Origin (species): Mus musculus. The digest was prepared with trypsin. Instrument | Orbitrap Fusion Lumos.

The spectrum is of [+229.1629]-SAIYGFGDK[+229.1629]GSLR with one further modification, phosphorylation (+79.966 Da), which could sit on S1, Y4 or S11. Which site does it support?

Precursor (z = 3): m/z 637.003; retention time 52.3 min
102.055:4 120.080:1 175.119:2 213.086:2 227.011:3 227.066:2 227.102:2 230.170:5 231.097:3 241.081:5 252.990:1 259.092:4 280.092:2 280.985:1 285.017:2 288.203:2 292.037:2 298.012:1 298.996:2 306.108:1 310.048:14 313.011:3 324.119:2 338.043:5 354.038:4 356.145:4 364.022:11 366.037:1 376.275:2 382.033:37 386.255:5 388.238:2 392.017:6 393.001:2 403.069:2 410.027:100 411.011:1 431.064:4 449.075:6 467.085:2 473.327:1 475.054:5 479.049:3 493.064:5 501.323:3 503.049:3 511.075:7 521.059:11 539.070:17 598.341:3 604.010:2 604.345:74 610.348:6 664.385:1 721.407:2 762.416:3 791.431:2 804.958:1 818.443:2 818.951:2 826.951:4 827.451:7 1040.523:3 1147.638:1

The observation of b4 at 664.385, b5 at 721.407 and b8 at 1040.523 is consistent with S11 and inconsistent with Y4. Modification at S11 explains b2 at 388.238, b3 at 501.323 and b8 at 1040.523; modification at S1 does not. The site of modification is S11; the peptide is [+229.1629]-SAIYGFGDK[+229.1629]GS[+79.9663]LR.

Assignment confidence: 99%
Fragment matches:
m/z 175.119: y1 +R
m/z 288.203: y2 +L
m/z 388.238: b2 +[+229.1629]-SA
m/z 501.323: b3 +I
m/z 664.385: b4 +Y
m/z 721.407: b5 +G
m/z 1040.523: b8 +FGD
m/z 386.255: y5-H3PO4++
m/z 1147.638: y9-H3PO4
m/z 762.416: b11-H3PO4++
m/z 818.951: b12-H3PO4++
m/z 473.327: a3
m/z 604.345: prec-H3PO4+++
m/z 120.080: Imm-F
m/z 230.170: intact tag